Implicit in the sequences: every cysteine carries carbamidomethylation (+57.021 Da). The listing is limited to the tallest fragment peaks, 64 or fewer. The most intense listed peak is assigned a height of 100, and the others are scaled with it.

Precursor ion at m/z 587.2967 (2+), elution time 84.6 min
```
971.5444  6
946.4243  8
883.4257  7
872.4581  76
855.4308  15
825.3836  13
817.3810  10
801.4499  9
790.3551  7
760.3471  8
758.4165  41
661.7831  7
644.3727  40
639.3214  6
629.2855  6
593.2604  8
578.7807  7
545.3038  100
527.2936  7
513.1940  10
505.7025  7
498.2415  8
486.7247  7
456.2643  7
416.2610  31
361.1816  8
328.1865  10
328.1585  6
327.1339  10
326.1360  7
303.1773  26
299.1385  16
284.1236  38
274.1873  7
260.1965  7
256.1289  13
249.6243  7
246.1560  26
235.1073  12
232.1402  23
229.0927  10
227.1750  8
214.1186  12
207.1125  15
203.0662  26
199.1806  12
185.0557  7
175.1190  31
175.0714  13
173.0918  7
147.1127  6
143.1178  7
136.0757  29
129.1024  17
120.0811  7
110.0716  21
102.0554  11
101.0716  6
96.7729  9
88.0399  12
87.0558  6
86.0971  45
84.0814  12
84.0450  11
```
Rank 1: DSVNNVELAGR
Reliability: 99%
PTMs: none
Matched intensity: 61%
Residues whose order the peaks leave open: D1-S2
Peaks accounted for: 175.1190 y1 +R, 232.1402 y2 +G, 303.1773 y3 +A, 416.2610 y4 +L, 545.3038 y5 +E, 644.3727 y6 +V, 758.4165 y7 +N, 872.4581 y8 +N, 203.0662 b2 +DS, 629.2855 b6, 527.2936 y5-H2O, 855.4308 y8-NH3, 185.0557 b2-H2O, 284.1236 b3-H2O, 513.1940 b5-NH3, 88.0399 a1, 175.0714 a2, 578.7807 prec-NH3++, 214.1186 int VN, 229.0927 int NN, 328.1585 int VNN, 84.0450 imm(E-H2O), 86.0971 imm(L/I), 87.0558 imm(N), 102.0554 imm(E)

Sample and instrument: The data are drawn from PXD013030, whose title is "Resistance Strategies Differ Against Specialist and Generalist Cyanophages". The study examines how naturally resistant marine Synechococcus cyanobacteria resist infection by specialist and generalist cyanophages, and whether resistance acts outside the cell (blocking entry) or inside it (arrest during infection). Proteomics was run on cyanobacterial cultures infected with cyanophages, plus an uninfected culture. The sample: organism: Synechococcus; treatment: cyanophage infection. Digest: trypsin. Spectra from Q Exactive, fragmentation method HCD.